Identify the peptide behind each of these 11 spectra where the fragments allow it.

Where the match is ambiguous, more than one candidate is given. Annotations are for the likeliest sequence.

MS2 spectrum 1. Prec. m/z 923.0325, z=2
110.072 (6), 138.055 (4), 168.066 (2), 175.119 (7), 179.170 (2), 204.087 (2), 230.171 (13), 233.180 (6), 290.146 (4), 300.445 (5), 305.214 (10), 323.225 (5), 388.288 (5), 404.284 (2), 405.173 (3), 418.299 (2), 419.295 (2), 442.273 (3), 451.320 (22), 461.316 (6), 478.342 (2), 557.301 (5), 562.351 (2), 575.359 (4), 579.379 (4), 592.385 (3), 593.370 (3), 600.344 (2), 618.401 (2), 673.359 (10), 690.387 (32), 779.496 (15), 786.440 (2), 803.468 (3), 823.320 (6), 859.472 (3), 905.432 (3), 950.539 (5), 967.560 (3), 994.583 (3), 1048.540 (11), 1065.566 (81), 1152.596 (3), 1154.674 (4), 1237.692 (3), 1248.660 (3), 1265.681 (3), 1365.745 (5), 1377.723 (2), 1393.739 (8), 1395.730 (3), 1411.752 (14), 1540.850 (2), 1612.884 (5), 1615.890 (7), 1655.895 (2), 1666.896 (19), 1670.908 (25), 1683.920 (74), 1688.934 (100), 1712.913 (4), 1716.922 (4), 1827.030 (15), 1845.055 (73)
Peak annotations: 451.32 [y1 +K(tmtpro)]; 579.38 [y2 +Q]; 779.50 [y4 +SL]; 1154.67 [y7 +IFD]; 461.32 [b1 +(tmtpro)-R]; 575.36 [b2 +N]; 690.39 [b3 +D]; 803.47 [b4 +I]; 950.54 [b5 +F]; 1065.57 [b6 +D]; 1152.60 [b7 +S]; 1265.68 [b8 +L]; 1393.74 [b9 +Q]; 562.35 [y2-17]; 1365.75 [y9-18]; 673.36 [b3-17]; 786.44 [b4-17]; 1048.54 [b6-17]; 1248.66 [b8-17]; 1237.69 [a8]; 305.21 [tag ion]
First choice: (tmtpro)-RNDIFDSLQK(tmtpro) at M+1 (0.99)
Calculated mass: 1843.0449 Da | Matched intensity: 34% | Bond coverage: 9 of 9

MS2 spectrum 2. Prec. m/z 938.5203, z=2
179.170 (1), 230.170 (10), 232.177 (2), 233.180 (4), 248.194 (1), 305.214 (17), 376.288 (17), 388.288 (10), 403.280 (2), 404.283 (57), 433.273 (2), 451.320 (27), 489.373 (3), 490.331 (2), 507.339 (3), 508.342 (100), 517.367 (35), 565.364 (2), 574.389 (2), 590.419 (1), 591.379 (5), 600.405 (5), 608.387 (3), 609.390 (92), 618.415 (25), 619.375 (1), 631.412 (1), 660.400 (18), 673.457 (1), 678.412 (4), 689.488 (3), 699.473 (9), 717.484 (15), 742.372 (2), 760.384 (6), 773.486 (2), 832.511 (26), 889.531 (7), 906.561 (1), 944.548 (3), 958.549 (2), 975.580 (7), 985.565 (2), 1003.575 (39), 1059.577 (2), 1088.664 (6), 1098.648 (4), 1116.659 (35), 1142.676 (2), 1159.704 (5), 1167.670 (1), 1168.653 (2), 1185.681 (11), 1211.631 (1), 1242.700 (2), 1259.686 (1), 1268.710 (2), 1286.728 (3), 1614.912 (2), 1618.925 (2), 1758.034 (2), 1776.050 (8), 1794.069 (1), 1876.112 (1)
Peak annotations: 451.32 [y1 +K(tmtpro)]; 508.34 [y2 +G]; 609.39 [y3 +T]; 760.38 [y4 +C(triox)]; 404.28 [b1 +(tmtpro)-V]; 517.37 [b2 +I]; 618.42 [b3 +T]; 717.48 [b4 +V]; 832.51 [b5 +D]; 889.53 [b6 +G]; 1003.58 [b7 +N]; 1116.66 [b8 +I]; 490.33 [y2-18]; 591.38 [y3-18]; 742.37 [y4-18]; 600.41 [b3-18]; 699.47 [b4-18]; 985.57 [b7-18]; 1098.65 [b8-18]; 376.29 [a1]; 489.37 [a2]; 590.42 [a3]; 689.49 [a4]; 975.58 [a7]; 1088.66 [a8]; 305.21 [tag ion]
First choice: (tmtpro)-VITVDGNIC(triox)TGK(tmtpro) (0.90)
Calculated mass: 1875.0269 Da | Error: -0.4 ppm | Matched intensity: 82% | Bond coverage: 11 of 11

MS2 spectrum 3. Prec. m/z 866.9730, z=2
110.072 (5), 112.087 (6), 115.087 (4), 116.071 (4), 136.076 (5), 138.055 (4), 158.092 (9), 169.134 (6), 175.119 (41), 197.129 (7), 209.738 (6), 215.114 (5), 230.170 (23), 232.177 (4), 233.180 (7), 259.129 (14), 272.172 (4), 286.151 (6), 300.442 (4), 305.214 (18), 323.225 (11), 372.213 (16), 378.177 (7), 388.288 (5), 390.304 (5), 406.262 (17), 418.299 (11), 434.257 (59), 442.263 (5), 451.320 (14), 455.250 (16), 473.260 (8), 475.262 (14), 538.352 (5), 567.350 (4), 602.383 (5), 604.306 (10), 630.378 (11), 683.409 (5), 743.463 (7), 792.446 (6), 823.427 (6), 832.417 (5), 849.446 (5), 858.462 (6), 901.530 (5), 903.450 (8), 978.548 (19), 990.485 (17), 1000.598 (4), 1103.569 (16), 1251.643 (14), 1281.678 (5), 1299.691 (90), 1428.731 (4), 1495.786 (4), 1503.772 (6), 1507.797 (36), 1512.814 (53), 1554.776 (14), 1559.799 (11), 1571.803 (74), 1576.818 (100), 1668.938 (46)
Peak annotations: 175.12 [y1 +R]; 475.26 [y4 +TAQ]; 604.31 [y5 +Q(deam)]; 832.42 [y7 +VE]; 903.45 [y8 +A]; 990.49 [y9 +S]; 1103.57 [y10 +I]; 1299.69 [y12 +PV]; 434.26 [b1 +(tmtpro)-E]; 630.38 [b3 +PV]; 743.46 [b4 +I]; 901.53 [b6 +SA]; 1000.60 [b7 +V]; 158.09 [y1-17]; 286.15 [y2-17]; 1281.68 [y12-18]; 406.26 [a1]; 602.38 [a3]; 858.46 [prec-17^2]; 567.35 [internal-PVISAV]; 112.09 [R-17 immonium]; 305.21 [tag ion]
First choice: (tmtpro)-EPVISAVEQ(deam)TAQR (0.98)
Calculated mass: 1731.9328 Da | Error: -0.8 ppm | Matched intensity: 37% | Bond coverage: 9 of 12

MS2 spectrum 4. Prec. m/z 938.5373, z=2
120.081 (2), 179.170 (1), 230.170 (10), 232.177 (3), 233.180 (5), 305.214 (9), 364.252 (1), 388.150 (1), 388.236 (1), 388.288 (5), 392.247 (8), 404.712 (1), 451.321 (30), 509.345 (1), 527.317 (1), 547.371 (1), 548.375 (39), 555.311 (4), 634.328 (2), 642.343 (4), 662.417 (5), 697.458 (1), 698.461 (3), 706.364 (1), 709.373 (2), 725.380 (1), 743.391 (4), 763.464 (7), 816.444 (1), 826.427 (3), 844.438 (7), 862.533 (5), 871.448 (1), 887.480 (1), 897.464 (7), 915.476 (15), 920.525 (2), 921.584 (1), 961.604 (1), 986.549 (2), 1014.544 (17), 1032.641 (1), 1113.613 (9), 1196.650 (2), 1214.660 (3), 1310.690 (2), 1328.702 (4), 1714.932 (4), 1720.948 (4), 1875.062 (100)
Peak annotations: 451.32 [y1 +K(tmtpro)]; 548.38 [y2 +P]; 662.42 [y3 +N]; 763.46 [y4 +T]; 862.53 [y5 +V]; 961.60 [y6 +V]; 1032.64 [y7 +A]; 392.25 [b1 +(tmtpro)-S]; 555.31 [b2 +Y]; 642.34 [b3 +S]; 743.39 [b4 +T]; 844.44 [b5 +T]; 915.48 [b6 +A]; 1014.54 [b7 +V]; 1113.61 [b8 +V]; 1214.66 [b9 +T]; 1328.70 [b10 +N]; 725.38 [b4-18]; 826.43 [b5-18]; 897.46 [b6-18]; 1196.65 [b9-18]; 1310.69 [b10-18]; 364.25 [a1]; 527.32 [a2]; 816.44 [a5]; 887.48 [a6]; 986.55 [a7]; 305.21 [tag ion]
First choice: (tmtpro)-SYSTTAVVTNPK(tmtpro) (0.99)
Calculated mass: 1875.0599 Da | Error: +0.1 ppm | Matched intensity: 56% | Bond coverage: 11 of 11

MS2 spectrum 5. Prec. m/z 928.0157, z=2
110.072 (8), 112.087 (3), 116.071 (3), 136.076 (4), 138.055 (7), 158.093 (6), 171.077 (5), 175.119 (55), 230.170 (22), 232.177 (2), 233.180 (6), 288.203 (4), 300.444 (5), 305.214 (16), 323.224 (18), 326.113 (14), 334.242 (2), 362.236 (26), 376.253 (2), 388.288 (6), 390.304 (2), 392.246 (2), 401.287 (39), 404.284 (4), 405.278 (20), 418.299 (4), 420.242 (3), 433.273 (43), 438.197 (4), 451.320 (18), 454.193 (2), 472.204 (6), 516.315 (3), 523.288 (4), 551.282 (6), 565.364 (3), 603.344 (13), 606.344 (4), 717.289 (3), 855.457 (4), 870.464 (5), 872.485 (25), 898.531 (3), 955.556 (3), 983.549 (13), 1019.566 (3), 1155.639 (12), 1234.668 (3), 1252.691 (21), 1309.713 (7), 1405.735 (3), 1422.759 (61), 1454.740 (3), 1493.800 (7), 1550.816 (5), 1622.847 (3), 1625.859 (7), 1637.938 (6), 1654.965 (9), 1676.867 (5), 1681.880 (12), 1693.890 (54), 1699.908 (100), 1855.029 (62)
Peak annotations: 175.12 [y1 +R]; 288.20 [y2 +L]; 401.29 [y3 +L]; 516.32 [y4 +D]; 872.49 [y8]; 1155.64 [y11 +P(ox)GL]; 1252.69 [y12 +P]; 1309.71 [y13 +G]; 1422.76 [y14 +P(ox)]; 1493.80 [y15 +A]; 362.24 [b1 +(tmtpro)-G]; 433.27 [b2 +A]; 603.34 [b4 +P(ox)G]; 870.46 [b7 +PP(ox)G]; 983.55 [b8 +L]; 1454.74 [b13]; 158.09 [y1-17]; 855.46 [y8-17]; 1405.74 [y14-17]; 334.24 [a1]; 405.28 [a2]; 955.56 [a8]; 1855.03 [prec]; 171.08 [internal-P(ox)G]; 438.20 [internal-P(ox)GPP(ox)G]; 472.20 [internal-P(ox)GSVD]; 551.28 [internal-P(ox)GPP(ox)GL]; 112.09 [R-17 immonium]; 305.21 [tag ion]
First choice: (tmtpro)-GAP(ox)GPP(ox)GLP(ox)GSVDLLR (0.75)

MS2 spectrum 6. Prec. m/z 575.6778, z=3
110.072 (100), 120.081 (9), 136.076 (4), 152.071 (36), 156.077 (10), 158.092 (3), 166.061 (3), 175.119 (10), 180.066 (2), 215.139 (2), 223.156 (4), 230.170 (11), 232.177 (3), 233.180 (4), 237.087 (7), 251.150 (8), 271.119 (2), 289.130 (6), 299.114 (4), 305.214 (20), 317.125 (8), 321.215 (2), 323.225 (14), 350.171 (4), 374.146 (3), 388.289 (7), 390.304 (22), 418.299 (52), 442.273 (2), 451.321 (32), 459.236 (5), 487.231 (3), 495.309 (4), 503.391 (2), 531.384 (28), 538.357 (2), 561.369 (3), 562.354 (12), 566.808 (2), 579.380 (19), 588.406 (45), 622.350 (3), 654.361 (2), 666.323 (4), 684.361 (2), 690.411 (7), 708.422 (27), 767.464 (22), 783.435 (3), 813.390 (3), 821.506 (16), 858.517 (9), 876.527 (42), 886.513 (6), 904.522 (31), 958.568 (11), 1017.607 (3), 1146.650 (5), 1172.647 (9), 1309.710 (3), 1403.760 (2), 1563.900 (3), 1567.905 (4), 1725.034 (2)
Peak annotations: no assignments
First choice: unassigned

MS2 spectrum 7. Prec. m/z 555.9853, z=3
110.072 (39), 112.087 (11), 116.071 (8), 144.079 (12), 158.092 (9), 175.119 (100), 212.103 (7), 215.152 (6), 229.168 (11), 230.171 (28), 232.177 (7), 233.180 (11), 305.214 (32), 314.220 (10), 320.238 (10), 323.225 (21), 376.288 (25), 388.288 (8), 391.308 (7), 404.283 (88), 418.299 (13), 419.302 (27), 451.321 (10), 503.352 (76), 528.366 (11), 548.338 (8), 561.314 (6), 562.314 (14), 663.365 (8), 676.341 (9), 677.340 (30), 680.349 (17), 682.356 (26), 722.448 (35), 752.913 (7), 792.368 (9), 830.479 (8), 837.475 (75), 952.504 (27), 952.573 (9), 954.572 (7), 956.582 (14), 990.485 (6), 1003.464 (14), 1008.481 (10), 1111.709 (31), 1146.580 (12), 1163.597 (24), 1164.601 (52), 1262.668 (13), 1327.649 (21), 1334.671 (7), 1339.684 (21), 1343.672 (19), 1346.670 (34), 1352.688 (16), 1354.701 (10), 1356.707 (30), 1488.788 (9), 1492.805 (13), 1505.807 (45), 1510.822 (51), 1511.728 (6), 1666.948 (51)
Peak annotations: 175.12 [y1 +R]; 722.45 [y3 +K(tmtpro)D]; 837.48 [y4 +D]; 952.50 [y5 +N(deam)]; 1163.60 [y7 +PN]; 1262.67 [y8 +V]; 404.28 [b1 +(tmtpro)-V]; 503.35 [b2 +V]; 158.09 [y1-17]; 1146.58 [y7-17]; 376.29 [a1]; 663.37 [internal-N(deam)DK(tmtpro)]; 112.09 [R-17 immonium]; 305.21 [tag ion]
First choice: (tmtpro)-VVPNN(deam)DK(tmtpro)DR (0.99)
Calculated mass: 1664.9343 Da | Error: -0.1 ppm | Matched intensity: 38% | Bond coverage: 6 of 8

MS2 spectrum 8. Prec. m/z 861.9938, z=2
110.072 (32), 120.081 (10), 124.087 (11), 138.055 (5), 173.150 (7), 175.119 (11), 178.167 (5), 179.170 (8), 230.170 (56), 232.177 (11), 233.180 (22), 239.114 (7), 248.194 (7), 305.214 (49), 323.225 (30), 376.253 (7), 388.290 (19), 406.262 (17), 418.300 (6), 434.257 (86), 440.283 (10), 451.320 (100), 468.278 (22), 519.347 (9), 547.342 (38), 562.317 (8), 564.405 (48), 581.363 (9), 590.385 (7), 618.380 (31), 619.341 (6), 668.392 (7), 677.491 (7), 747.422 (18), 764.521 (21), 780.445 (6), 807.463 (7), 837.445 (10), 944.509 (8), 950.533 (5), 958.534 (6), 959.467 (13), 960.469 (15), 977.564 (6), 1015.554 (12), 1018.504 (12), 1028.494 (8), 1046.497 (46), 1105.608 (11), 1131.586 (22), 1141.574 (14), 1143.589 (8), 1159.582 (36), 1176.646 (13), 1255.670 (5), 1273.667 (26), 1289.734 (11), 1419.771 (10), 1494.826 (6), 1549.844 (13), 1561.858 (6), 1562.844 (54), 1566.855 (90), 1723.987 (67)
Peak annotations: 451.32 [y1 +K(tmtpro)]; 564.41 [y2 +L]; 677.49 [y3 +I]; 764.52 [y4 +S]; 1105.61 [y7 +ED(-h2o)D]; 1176.65 [y8 +A]; 1289.73 [y9 +L]; 434.26 [b1 +(tmtpro)-E]; 547.34 [b2 +L]; 618.38 [b3 +A]; 747.42 [b4 +E]; 959.47 [b6 +D(-h2o)D]; 1046.50 [b7 +S]; 1159.58 [b8 +I]; 1028.49 [b7-18]; 1141.57 [b8-18]; 406.26 [a1]; 519.35 [a2]; 590.39 [a3]; 1018.50 [a7]; 1131.59 [a8]; 305.21 [tag ion]; 960.47 [b6 M+1]
First choice: (tmtpro)-ELAED(-h2o)DSILK(tmtpro) (0.45); else (tmtpro)-ELAEDD(-h2o)SILK(tmtpro) (0.45)

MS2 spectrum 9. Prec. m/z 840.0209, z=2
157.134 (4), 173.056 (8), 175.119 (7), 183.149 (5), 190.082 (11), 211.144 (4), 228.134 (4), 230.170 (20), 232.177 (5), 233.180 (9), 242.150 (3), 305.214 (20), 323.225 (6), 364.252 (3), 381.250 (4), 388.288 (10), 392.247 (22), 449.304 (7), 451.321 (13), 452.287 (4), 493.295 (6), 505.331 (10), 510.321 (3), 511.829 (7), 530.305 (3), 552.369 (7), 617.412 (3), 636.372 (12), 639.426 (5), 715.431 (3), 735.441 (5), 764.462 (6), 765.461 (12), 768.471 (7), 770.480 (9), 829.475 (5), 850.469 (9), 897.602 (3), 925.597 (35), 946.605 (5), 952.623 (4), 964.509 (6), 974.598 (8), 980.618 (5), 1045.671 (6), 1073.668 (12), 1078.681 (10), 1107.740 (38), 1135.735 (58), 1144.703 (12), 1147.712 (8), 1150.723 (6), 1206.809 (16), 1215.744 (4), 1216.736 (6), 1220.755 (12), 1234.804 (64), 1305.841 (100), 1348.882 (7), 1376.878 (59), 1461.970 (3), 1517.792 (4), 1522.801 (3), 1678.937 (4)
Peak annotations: 190.08 [y2 +NG]; 392.25 [b1 +(tmtpro)-S]; 493.30 [b2 +T]; 925.60 [b3 +K(tmtpro)]; 1135.74 [b5 +PI]; 1234.80 [b6 +V]; 1305.84 [b7 +A]; 1376.88 [b8 +A]; 173.06 [y2-17]; 364.25 [a1]; 897.60 [a3]; 1107.74 [a5]; 1206.81 [a6]; 1348.88 [a8]; 183.15 [internal-PI-28]; 211.14 [internal-PI]; 228.13 [internal-IN]; 242.15 [internal-VAA]; 381.25 [internal-PIVA]; 452.29 [internal-PIVAA]; 305.21 [tag ion]
First choice: (tmtpro)-STK(tmtpro)PIVAAING (0.99)
Calculated mass: 1678.0275 Da | Error: -0.1 ppm | Matched intensity: 61% | Bond coverage: 8 of 10

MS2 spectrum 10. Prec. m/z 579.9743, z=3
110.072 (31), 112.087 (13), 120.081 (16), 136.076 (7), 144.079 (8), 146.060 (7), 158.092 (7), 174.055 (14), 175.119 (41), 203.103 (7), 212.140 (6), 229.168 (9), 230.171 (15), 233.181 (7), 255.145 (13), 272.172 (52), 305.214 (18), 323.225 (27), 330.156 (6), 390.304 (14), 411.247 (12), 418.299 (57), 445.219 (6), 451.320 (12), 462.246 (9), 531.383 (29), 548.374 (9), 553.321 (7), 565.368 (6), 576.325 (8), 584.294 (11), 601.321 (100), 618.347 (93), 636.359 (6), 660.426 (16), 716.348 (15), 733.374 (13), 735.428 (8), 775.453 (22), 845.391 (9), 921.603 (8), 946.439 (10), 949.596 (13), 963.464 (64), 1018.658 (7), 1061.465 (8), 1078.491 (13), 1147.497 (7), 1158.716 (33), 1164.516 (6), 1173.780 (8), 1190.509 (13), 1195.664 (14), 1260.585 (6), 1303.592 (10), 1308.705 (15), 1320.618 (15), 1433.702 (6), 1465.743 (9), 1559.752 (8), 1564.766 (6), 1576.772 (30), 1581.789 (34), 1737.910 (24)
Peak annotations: 175.12 [y1 +R]; 272.17 [y2 +P]; 618.35 [y4 +W(kyn)R]; 733.37 [y5 +D]; 963.46 [y7 +TE]; 1078.49 [y8 +D]; 1320.62 [y10 +IE]; 418.30 [b1 +(tmtpro)-L]; 531.38 [b2 +I]; 660.43 [b3 +E]; 775.45 [b4 +D]; 158.09 [y1-17]; 255.15 [y2-17]; 411.25 [y3-17]; 601.32 [y4-17]; 716.35 [y5-17]; 845.39 [y6-17]; 946.44 [y7-17]; 1061.47 [y8-17]; 1190.51 [y9-17]; 1303.59 [y10-17]; 390.30 [a1]; 1737.91 [prec]; 112.09 [R-17 immonium]; 305.21 [tag ion]
First choice: (tmtpro)-LIEDTEDW(kyn)RPR (0.90)
Calculated mass: 1736.9018 Da | Error: -0.4 ppm | Matched intensity: 60% | Bond coverage: 8 of 10

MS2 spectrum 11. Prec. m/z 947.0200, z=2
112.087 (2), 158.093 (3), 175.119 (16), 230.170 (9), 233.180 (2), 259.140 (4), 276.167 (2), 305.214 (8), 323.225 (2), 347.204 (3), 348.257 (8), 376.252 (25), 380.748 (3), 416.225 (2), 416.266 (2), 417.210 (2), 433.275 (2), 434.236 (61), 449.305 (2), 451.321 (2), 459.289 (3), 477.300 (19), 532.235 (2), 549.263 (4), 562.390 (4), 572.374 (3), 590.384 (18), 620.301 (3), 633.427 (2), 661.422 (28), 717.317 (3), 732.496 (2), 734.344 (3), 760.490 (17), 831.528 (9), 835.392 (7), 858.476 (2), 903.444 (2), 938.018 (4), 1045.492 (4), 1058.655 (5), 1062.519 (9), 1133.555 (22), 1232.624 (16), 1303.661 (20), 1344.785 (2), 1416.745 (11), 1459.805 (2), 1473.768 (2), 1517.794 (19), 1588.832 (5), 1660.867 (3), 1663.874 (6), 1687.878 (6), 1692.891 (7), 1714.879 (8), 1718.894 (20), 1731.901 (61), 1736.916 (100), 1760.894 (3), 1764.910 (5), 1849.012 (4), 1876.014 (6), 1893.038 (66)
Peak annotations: 175.12 [y1 +R]; 276.17 [y2 +T]; 347.20 [y3 +A]; 434.24 [y4 +S]; 549.26 [y5 +D]; 620.30 [y6 +A]; 734.34 [y7 +N]; 835.39 [y8 +T]; 1062.52 [y10 +NI]; 1133.56 [y11 +A]; 1232.62 [y12 +V]; 1303.66 [y13 +A]; 1416.75 [y14 +L]; 1517.79 [y15 +T]; 376.25 [b1 +(tmtpro)-A]; 477.30 [b2 +T]; 590.38 [b3 +L]; 661.42 [b4 +A]; 760.49 [b5 +V]; 831.53 [b6 +A]; 1058.66 [b8 +NI]; 1344.79 [b11 +TNA]; 1459.81 [b12 +D]; 158.09 [y1-17]; 259.14 [y2-17]; 416.23 [y4-18]; 417.21 [y4-17]; 532.24 [y5-17]; 717.32 [y7-17]; 1045.49 [y10-17]; 459.29 [b2-18]; 572.37 [b3-18]; 348.26 [a1]; 449.31 [a2]; 562.39 [a3]; 633.43 [a4]; 732.50 [a5]; 938.02 [prec-18^2]; 1893.04 [prec]; 112.09 [R-17 immonium]; 305.21 [tag ion]
First choice: (tmtpro)-ATLAVANITNADSATR (0.99)
Calculated mass: 1892.0288 Da | Error: -1.8 ppm | Matched intensity: 63% | Bond coverage: 14 of 15

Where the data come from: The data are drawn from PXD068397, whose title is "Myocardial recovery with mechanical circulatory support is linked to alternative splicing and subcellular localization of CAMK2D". Species: Homo sapiens. The study seeks molecular signatures of myocardial recovery (reverse remodeling) after left ventricular assist device support in heart failure. Paired pre- and post-LVAD myocardial samples from responders and non-responders, plus non-failing control hearts, were profiled by RNA-seq and TMT proteomics and phosphoproteomics, with follow-up in rodent cardiomyocytes and engineered heart tissues. Protease for the digest: trypsin. Instrument used: Q Exactive HF-X. Where isotope peaks gave a fragment's charge, it was converted to its singly charged m/z.